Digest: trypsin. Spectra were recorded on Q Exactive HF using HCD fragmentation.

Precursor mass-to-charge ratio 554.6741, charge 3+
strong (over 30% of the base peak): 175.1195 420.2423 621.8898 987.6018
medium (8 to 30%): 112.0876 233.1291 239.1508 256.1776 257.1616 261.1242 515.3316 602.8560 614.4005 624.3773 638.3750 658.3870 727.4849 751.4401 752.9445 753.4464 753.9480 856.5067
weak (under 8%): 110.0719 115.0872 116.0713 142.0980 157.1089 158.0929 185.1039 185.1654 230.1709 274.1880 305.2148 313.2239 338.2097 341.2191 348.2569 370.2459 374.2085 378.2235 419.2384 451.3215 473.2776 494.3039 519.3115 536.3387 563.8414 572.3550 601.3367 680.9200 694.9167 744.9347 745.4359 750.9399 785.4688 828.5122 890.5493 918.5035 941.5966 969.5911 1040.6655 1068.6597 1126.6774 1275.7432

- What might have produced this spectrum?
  {"[+304.2071]-DVRPYIVGAIVR": "near certain"}

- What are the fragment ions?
  112.0876: immonium R-NH3
157.1089: y1-H2O
158.0929: y1-NH3
175.1195: y1
233.1291: int PY-CO
256.1776: y2-H2O
257.1616: y2-NH3
261.1242: int PY
274.1880: y2
305.2148: cleaved tag
338.2097: b3(2+)
341.2191: int IVGA
370.2459: y3-NH3
374.2085: int PYI
378.2235: b4-NH3(2+)
420.2423: b1
473.2776: int PYIV
494.3039: y9(2+)
515.3316: y5
519.3115: b2
563.8414: y10-NH3(2+)
572.3550: y10(2+)
601.3367: int PYIVGA
602.8560: b8(2+)
614.4005: y6
621.8898: y11(2+)
638.3750: b9(2+)
658.3870: b3-NH3
694.9167: b10(2+)
727.4849: y7
890.5493: y8
918.5035: b5-NH3
987.6018: y9
1126.6774: y10-NH3
1275.7432: b9

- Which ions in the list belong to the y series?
  y1, y2, y5, y6, y7, y8, y9, y10 and y11.